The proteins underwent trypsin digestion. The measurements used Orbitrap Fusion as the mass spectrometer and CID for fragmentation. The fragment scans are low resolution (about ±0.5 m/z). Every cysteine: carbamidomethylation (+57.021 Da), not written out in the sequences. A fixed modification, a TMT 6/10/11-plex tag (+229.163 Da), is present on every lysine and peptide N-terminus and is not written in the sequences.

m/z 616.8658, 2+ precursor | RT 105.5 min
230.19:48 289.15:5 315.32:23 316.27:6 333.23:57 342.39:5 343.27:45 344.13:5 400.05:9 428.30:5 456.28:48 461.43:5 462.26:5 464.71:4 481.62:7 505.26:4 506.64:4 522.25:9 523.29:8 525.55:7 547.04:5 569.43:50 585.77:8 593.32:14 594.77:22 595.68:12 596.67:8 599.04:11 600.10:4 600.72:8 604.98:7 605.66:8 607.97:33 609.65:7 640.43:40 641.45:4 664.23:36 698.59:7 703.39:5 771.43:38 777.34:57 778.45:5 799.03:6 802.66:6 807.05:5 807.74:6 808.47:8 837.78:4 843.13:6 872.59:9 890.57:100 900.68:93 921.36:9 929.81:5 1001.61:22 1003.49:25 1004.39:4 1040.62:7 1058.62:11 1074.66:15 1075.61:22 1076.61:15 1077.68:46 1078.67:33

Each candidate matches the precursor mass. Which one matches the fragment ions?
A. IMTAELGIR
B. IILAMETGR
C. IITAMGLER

Best fit: B

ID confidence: 99%
Annotation:
333.23,y3
593.32,y5
664.23,y6
777.34,y7
890.57,y8
343.27,b1
456.28,b2
569.43,b3
640.43,b4
771.43,b5
900.68,b6
1001.61,b7
1058.62,b8
1040.62,b8-H2O
315.32,a1
428.30,a2
872.59,a6
607.97,p-H2O^2+
641.45,b4 M+1
778.45,y7 M+1